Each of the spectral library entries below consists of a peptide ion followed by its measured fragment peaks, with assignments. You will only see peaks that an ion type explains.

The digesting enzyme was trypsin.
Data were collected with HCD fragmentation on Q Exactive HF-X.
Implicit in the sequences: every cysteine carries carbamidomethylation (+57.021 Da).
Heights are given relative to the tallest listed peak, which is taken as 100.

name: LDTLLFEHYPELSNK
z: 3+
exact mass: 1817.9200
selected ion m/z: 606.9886
Peak	m/e	norm. int.	ion
1	102.057	33	Imm-E
2	110.073	64	Imm-H
3	120.083	92	Imm-F
4	129.104	77	y1-H2O
5	130.089	26	y1-NH3
6	136.078	64	Imm-Y
7	147.115	66	y1
8	201.126	100	a2
9	229.122	41	b2
10	261.161	18	y2
11	312.160	32	b3-H2O
12	315.171	16	int(LSN)
13	330.172	24	b3
14	632.310	18	y10 2+
15	687.376	31	y6
16	688.850	17	y11 2+
17	689.356	27	y11 2+ 13C
18	850.439	17	y7
$$$$
Chance of being right: 0.99

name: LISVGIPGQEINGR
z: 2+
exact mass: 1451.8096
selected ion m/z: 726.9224
Peak	m/e	norm. int.	ion
1	102.057	2	Imm-E
2	143.120	3	int(GI-CO)
3	159.115	9	int(SV-CO)
4	171.115	2	int(GI)
5	173.131	3	int(IS-CO)
6	175.122	4	y1
7	187.110	12	int(SV)
8	199.183	20	a2
9	201.126	6	int(IS)
10	215.142	6	int(EI-CO)
11	227.179	13	b2
12	228.138	4	int(IN)
13	232.144	2	y2
14	243.137	9	int(EI)
15	244.134	9	int(SVG)
16	296.201	11	b3-H2O
17	314.212	7	b3
18	357.219	11	int(ISVG)
19	395.269	3	b4-H2O
20	435.732	12	y8 2+
21	442.310	4	a5
22	452.293	16	b5-H2O
23	459.277	2	y4
24	470.305	12	b5
25	565.381	3	b6-H2O
26	773.400	4	y7
27	852.441	2	y8-H2O
28	853.431	4	y8-NH3
29	870.454	100	y8
30	983.544	4	y9
31	1040.562	20	y10
32	1226.664	14	y12
$$$$
Chance of being right: 0.99

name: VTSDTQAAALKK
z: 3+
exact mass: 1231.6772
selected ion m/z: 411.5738
Peak	m/e	norm. int.	ion
1	101.073	18	Imm-Q
2	129.104	75	y1-H2O
3	130.088	17	y1-NH3
4	147.115	37	y1
5	173.131	100	a2
6	183.116	14	b2-H2O
7	201.126	57	b2
8	214.121	16	int(AAA)
9	275.211	41	y2
10	286.108	17	int(TSD-H2O)
11	304.119	16	int(TSD)
12	388.295	32	y3
13	406.757	14	y8-H2O 2+
14	415.766	27	y8 2+
15	459.333	42	y4
16	473.279	26	y9 2+
17	507.789	21	y10-H2O 2+
18	516.795	91	y10 2+
19	530.374	64	y5
20	567.321	65	y11 2+
21	601.411	90	y6
22	712.448	20	y7-NH3
23	729.468	24	y7
24	830.517	29	y8
25	945.546	25	y9
$$$$
Chance of being right: 0.99

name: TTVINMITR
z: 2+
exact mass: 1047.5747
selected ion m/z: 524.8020
Peak	m/e	norm. int.	ion
1	175.108	40	a2
2	185.095	44	b2-H2O
3	203.105	46	b2
4	276.172	11	y2
5	284.165	55	b3-H2O
6	302.175	14	b3
7	389.258	15	y3
8	520.297	17	y4
9	634.343	86	y5
10	747.428	100	y6
11	846.498	81	y7
$$$$
Chance of being right: 0.99